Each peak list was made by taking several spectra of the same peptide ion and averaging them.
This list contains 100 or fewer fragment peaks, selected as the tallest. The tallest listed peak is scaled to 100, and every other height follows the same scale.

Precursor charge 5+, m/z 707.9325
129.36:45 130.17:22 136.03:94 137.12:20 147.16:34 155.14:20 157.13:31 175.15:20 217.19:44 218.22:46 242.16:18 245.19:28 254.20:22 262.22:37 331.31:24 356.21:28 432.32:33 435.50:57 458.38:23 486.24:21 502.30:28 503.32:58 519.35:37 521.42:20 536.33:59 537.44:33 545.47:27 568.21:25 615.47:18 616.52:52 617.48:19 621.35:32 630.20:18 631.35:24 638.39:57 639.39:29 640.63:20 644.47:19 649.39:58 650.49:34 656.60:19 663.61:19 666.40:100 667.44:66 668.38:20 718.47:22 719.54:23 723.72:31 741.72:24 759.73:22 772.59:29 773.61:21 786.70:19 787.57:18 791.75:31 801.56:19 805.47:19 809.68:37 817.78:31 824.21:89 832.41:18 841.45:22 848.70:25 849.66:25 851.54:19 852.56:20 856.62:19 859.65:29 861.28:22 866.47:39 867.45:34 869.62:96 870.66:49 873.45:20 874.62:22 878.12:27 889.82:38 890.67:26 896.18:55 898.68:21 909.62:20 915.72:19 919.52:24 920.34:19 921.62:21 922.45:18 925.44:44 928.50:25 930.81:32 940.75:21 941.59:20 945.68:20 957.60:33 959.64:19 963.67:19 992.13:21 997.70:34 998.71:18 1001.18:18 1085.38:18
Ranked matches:
1. FPSGNYPSSEGN(deam)ESDHLVHWC(cam)HGAPGVALTLAK: probable
2. FPSGN(deam)YPSSEGNESDHLVHWC(cam)HGAPGVALTLAK: unlikely
Mods: deamidation on N12 and carbamidomethylation on C21; Theoretical neutral mass: 3534.6263 Da; Explained intensity: 41%; Bond coverage: 19 of 32; Residues the ladder does not order: F1-P2, S3-N5, S9-E10, G11-E13, S14-H16, L17-V18, H19-H22, G26-V27
Peaks accounted for (first sequence): [(666.40, "b6"), (869.62, "y9"), (136.03, "imm(Y)"), (824.21, "y23^3+"), (649.39, "b6-17"), (503.32, "b5"), (435.50, "y9^2+"), (896.18, "y25^3+"), (616.52, "y6"), (870.66, "y9 isotope"), (218.22, "y2"), (925.44, "y26^3+"), (217.19, "a2"), (809.68, "y15^2+"), (997.70, "y11"), (147.16, "y1"), (957.60, "y27^3+"), (432.32, "y4"), (772.59, "y8"), (245.19, "b2"), (545.47, "y5"), (331.31, "y3"), (486.24, "b5-17"), (940.75, "y10"), (852.56, "y9-17"), (617.48, "y6 isotope"), (915.72, "y17^2+"), (832.41, "b8-18"), (998.71, "y11 isotope"), (1085.38, "y20^2+")]

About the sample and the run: The sample was obtained from Zea mays. For these spectra the fragmentation method was HCD. The fragment scans are low resolution (about ±0.5 m/z).